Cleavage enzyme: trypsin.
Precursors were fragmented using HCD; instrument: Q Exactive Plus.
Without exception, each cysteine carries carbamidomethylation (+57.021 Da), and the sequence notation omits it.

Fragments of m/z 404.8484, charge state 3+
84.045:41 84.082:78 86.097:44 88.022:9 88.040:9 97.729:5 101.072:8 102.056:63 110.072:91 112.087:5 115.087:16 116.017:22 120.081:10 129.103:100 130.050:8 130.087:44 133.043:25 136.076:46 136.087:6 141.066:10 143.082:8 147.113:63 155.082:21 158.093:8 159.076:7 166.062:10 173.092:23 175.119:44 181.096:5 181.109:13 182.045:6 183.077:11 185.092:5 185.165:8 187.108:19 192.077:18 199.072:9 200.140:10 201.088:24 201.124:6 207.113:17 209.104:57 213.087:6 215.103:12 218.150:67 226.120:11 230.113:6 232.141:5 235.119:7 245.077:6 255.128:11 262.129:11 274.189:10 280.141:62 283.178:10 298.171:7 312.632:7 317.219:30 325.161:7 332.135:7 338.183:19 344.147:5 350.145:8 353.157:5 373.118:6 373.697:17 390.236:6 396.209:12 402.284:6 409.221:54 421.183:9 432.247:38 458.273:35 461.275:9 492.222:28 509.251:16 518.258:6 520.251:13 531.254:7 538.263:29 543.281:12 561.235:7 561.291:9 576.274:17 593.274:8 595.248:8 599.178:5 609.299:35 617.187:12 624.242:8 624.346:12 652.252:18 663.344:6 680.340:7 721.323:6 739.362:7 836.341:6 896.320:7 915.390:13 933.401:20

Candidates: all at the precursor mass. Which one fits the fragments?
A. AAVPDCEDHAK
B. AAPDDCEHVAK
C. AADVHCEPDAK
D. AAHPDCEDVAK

(D)
Count the b and y ions that match: 3 for A, 5 for B, 4 for C and 13 for D.

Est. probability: 0.99
Peak labels: {"y1": 147.113, "y2": 218.150, "y3": 317.219, "y4": 432.247, "y5": 561.291, "y6": 721.323, "y7": 836.341, "y8": 933.401, "b2": 143.082, "b3": 280.141, "b5": 492.222, "b6": 652.252, "b8": 896.320, "y1-H2O": 129.103, "y1-NH3": 130.087, "y2-H2O": 200.140, "y2-NH3": 201.124, "y5-H2O": 543.281, "y8-H2O": 915.390, "b3-H2O": 262.129, "a2": 115.087, "internal EDV": 344.147, "internal HPD": 350.145, "internal PDC": 373.118, "internal AHPD": 421.183, "internal PDCED": 617.187, "immonium E-H2O": 84.045, "immonium K-NH3": 84.082, "immonium D": 88.040, "immonium E": 102.056, "immonium H": 110.072, "immonium C(cam)": 133.043}